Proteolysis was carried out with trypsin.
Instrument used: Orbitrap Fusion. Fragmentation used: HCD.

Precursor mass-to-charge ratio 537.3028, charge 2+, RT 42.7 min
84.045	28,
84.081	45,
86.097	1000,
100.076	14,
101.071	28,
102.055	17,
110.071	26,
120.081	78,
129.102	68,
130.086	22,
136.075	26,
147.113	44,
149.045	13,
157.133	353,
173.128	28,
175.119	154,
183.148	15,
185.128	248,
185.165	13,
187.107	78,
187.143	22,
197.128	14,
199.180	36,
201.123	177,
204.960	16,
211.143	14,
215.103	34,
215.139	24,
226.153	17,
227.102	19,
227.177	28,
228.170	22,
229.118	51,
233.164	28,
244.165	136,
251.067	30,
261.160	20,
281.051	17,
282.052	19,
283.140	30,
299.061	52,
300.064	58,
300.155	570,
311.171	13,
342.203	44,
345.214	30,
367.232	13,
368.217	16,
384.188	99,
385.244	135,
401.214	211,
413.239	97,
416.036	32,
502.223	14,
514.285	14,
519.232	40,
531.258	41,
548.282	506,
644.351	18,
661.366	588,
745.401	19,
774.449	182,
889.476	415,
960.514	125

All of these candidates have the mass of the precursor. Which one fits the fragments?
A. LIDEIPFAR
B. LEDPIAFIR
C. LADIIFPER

The answer is LADIIFPER, option C. Count of matched b and y ions: 4 for A, 2 for B and 10 for C.

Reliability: 99%
Identified fragments:
ion	m/z
y1	175.119
y3	401.214
y4	548.282
y5	661.366
y6	774.449
y7	889.476
y8	960.514
b2	185.128
b3	300.155
b4	413.239
y3-NH3	384.188
y4-NH3	531.258
a2	157.133
a4	385.244
int II-CO	199.180
int DI-CO	201.123
int PE	227.102
int II	227.177
int DI	229.118
int IF-CO	233.164
int IF	261.160
int DII	342.203
Imm-E-H2O	84.045
Imm-L/I	86.097
Imm-E	102.055
Imm-F	120.081